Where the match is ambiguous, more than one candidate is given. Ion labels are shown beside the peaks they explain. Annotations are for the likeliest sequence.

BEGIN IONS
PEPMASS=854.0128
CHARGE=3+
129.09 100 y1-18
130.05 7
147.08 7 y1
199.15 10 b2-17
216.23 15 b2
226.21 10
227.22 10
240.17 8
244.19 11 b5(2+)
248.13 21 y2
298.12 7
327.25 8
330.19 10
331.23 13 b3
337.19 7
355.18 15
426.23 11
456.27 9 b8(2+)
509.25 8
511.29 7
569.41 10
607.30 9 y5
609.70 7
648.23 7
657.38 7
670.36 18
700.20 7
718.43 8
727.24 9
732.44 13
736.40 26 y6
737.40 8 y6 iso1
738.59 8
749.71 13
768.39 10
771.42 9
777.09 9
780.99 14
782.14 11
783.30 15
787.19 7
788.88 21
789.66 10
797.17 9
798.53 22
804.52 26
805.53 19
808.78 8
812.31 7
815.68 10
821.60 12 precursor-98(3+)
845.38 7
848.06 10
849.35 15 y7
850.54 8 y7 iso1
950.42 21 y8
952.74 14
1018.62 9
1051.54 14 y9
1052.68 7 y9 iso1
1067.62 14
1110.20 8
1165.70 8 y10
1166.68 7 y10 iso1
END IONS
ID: KSDGVKES(ph)SES(ph)TNTTIEDEDTK - 25%; KSDGVKES(ph)S(ph)ESTNTTIEDEDTK - 20%; KSDGVKESS(ph)ES(ph)TNTTIEDEDTK - 20%; KSDGVKES(ph)SEST(ph)NTTIEDEDTK - 10%
The peaks do not settle the modification site.

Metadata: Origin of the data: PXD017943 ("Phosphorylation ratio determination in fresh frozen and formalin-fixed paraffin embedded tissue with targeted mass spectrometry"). The sample under study is from Homo sapiens. The sample: material: fresh frozen brain tissue; clinical group: normal brain. Mass spectrometer: Orbitrap Fusion Lumos. Fragments were measured at unit resolution, so match them within 0.5 m/z.